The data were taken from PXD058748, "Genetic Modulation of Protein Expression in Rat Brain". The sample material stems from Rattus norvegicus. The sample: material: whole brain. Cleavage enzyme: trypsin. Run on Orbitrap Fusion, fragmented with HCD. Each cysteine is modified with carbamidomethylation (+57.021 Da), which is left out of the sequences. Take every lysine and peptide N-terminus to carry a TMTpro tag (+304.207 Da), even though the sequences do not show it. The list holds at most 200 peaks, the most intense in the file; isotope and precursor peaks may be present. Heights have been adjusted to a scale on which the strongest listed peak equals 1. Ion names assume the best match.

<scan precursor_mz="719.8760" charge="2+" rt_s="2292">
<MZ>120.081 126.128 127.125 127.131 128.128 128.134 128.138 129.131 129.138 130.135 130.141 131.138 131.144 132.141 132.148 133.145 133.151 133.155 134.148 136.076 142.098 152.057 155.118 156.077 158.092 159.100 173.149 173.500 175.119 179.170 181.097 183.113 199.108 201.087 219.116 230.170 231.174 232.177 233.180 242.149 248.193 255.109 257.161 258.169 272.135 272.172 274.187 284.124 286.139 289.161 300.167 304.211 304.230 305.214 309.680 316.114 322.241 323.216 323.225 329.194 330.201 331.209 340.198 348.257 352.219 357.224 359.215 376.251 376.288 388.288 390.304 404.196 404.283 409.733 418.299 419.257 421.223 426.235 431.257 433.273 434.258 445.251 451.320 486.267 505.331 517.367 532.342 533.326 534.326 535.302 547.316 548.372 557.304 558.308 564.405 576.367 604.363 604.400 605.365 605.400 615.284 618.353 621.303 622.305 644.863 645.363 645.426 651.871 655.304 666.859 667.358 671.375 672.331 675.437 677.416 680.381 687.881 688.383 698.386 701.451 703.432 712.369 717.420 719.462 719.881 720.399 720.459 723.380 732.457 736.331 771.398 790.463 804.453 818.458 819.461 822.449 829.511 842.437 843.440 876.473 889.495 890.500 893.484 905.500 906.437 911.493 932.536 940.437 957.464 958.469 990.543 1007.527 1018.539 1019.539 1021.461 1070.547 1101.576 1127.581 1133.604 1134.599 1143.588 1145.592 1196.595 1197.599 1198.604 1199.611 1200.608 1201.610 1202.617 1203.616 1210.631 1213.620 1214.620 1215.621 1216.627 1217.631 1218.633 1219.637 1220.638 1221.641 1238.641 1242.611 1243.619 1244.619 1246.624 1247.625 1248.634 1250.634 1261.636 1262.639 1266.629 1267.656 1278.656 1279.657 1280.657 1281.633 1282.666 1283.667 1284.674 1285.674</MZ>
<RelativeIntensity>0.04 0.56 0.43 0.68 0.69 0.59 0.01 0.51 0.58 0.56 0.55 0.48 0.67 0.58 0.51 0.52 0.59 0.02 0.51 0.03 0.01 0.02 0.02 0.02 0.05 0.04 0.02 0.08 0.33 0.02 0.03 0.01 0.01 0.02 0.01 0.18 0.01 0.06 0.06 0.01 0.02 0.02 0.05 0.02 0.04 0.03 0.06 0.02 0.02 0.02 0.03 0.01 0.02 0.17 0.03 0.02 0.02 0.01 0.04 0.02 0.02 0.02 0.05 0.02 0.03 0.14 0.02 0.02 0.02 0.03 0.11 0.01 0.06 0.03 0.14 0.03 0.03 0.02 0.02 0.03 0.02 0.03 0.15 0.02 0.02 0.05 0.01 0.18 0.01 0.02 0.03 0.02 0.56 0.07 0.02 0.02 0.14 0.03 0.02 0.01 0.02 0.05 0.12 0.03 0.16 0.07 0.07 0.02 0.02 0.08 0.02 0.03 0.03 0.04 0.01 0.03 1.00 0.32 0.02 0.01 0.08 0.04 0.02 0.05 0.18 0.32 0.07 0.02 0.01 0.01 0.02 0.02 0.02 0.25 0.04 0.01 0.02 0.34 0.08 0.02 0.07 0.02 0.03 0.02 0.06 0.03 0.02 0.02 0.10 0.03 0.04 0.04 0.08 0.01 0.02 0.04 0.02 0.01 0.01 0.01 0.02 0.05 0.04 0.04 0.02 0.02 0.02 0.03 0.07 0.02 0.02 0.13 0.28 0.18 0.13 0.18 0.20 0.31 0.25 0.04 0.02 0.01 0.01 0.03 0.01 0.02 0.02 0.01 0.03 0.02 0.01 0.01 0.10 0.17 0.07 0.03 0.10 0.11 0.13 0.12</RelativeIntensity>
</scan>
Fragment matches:
- y1, 175.119
- y2, 274.187
- y3, 421.223
- y5, 621.303
- y6, 736.331
- y8, 906.437
- y9, 1021.461
- b1, 418.299
- b2, 533.326
- b3, 604.363
- b4, 703.432
- b5, 818.458
- b6, 889.495
- b7, 1018.539
- y1-NH3, 158.092
- y2-NH3, 257.161
- y3-CH4SO, 357.224
- y3-NH3, 404.196
- y4-CH4SO, 486.267
- y5-CH4SO, 557.304
- y6-CH4SO, 672.331
- y7-CH4SO, 771.398
- y8-CH4SO, 842.437
- y9-CH4SO, 957.464
- b8-CH4SO, 1101.576
- b9-H2O, 1246.624
- a1, 390.304
- a2, 505.331
- a3, 576.367
- a4, 675.437
- a5, 790.463
- a7, 990.543
- parent-CH4SO(2+), 687.881
- parent(2+), 719.881
- internal DAV, 286.139
- internal DAE, 316.114
- whole tag, 305.214
- tag reporter, 126.128
- tag reporter, 127.125
- tag reporter, 127.131
- tag reporter, 128.128
- tag reporter, 128.134
- tag reporter, 128.138
- tag reporter, 129.131
- tag reporter, 129.138
- tag reporter, 130.135
- tag reporter, 130.141
- tag reporter, 131.138
- tag reporter, 131.144
- tag reporter, 132.141
- tag reporter, 132.148
- tag reporter, 133.145
- tag reporter, 133.151
- tag reporter, 133.155
- tag reporter, 134.148
- b2 13C, 534.326
- y5-CH4SO 13C, 558.308
- b3 13C, 605.365
- y5 13C, 622.305
- parent-CH4SO(2+) 13C, 688.383
- b5 13C, 819.461
- y8-CH4SO 13C, 843.440
- b6 13C, 890.500
- y9-CH4SO 13C, 958.469
- b7 13C, 1019.539
- b9-H2O 13C, 1247.625
- b9-H2O 13C2, 1248.634
Candidates:
1. IDAVDAEM[Oxidation]VR, probability 0.99
Modified residues: oxidation on M8 | Explained intensity: 69% | Backbone bonds with an ion: 9 of 9 | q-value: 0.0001 | Neutral mass: 1437.737 Da